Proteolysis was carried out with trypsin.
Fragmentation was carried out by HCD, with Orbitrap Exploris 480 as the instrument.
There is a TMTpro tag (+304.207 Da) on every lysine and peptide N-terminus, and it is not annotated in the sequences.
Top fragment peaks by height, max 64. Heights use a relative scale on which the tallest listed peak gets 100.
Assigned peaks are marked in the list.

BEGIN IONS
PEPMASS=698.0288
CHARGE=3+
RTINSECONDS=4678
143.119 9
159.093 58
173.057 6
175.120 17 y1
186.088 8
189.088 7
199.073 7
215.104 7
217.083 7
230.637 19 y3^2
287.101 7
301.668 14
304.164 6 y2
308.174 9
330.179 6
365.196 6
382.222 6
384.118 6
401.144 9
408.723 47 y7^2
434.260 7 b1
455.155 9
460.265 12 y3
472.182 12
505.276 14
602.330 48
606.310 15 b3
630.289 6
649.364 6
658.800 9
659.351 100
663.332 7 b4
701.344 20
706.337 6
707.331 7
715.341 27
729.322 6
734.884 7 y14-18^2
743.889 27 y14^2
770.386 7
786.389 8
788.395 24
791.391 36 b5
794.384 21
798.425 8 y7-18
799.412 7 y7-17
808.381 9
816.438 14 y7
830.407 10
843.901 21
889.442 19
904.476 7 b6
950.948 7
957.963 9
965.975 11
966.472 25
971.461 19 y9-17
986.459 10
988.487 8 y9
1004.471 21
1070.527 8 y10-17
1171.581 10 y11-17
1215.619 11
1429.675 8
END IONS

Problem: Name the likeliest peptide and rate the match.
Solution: EGDGQLTVGDAGLDRER
Confidence in the match: confident